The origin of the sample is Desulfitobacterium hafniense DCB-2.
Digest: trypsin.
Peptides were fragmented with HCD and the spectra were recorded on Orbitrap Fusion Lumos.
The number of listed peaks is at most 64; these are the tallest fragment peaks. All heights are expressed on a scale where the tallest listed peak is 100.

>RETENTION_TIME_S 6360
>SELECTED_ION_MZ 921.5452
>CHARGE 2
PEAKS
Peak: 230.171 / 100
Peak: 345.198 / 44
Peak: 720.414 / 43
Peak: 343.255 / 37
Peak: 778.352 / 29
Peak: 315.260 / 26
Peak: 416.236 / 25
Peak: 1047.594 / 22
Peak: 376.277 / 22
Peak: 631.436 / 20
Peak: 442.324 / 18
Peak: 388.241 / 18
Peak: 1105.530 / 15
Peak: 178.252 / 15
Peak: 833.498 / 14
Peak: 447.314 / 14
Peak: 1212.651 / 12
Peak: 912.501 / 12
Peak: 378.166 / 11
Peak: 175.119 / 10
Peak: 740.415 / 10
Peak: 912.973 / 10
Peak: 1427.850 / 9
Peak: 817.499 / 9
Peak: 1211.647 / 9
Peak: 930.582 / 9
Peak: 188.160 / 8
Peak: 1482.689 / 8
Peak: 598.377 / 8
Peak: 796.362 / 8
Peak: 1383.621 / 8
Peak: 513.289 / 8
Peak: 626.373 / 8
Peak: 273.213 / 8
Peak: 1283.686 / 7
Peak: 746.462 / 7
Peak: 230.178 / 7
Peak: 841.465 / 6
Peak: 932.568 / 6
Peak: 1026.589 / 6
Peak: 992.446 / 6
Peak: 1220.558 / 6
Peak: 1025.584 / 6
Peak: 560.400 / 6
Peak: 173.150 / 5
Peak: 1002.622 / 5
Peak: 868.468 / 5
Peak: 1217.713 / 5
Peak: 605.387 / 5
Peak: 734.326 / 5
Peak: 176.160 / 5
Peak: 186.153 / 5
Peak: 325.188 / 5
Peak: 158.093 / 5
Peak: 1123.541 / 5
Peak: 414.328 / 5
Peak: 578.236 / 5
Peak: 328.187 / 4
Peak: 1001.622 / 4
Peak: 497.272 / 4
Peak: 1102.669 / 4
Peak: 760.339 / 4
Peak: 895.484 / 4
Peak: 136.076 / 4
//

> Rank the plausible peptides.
{"(+229.16)-DAPLNTALADALAK(+229.16)": "high"}

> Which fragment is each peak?
230.171 [tag ion], 325.188 [int(PLN)], 345.198 [b1], 376.277 [y1], 388.241 [a2], 416.236 [b2], 447.314 [y2], 497.272 [int(PLNTA)], 513.289 [b3], 560.400 [y3], 598.377 [a4], 626.373 [b4], 631.436 [y4], 740.415 [b5], 746.462 [y5], 817.499 [y6], 841.465 [b6], 912.501 [b7], 930.582 [y7], 1001.622 [y8], 1002.622 [y8 isotope], 1025.584 [b8], 1026.589 [b8 isotope], 1102.669 [y9], 1211.647 [b10], 1212.651 [b10 isotope]

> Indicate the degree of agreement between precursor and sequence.
Calculated m/z: 921.5405; error: +5.1 ppm.

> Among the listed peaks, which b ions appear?
b1, b2, b3, b4, b5, b6, b7, b8 and b10.

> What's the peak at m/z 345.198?
The peak at m/z 345.198 belongs to b1, i.e. the first residue (D), charge 1+.